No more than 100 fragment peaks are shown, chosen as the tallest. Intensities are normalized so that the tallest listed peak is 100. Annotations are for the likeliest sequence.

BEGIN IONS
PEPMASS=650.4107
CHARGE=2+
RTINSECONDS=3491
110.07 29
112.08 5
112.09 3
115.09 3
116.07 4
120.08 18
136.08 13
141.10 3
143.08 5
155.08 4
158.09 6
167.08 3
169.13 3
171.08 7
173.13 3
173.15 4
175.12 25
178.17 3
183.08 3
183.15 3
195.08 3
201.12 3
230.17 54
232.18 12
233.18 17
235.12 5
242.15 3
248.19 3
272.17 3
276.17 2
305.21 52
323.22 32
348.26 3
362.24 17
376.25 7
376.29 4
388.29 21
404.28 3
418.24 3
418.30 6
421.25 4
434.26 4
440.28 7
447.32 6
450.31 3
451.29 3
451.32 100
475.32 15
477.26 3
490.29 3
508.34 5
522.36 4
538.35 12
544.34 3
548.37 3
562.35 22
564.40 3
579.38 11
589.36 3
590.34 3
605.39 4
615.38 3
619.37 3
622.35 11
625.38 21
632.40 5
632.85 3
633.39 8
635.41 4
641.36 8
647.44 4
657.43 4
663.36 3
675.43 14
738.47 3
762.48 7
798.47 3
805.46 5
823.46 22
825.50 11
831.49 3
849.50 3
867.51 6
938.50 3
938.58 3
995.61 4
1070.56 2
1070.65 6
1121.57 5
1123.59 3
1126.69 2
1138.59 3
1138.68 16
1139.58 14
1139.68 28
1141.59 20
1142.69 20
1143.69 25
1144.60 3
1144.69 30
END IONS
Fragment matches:
451.32	y1 +K(tmtpro)
538.35	y2 +S
625.38	y3 +S
738.47	y4 +I
825.50	y5 +S
938.58	y6 +I
362.24	b1 +(tmtpro)-G
475.32	b2 +I
562.35	b3 +S
675.43	b4 +I
849.50	b6 +SS
544.34	b3-18
657.43	b4-18
831.49	b6-18
447.32	a2
647.44	a4
305.21	whole tag
Top hit: (tmtpro)-GISISSK(tmtpro)
Match probability: 50%
Not ruled out: (tmtpro)-GISLSSK(tmtpro), probability 50%
I/L variants: identical fragment masses.

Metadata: The sample comes from Homo sapiens. The sample was digested using trypsin. Fragmentation: HCD; instrument: Orbitrap Exploris 480.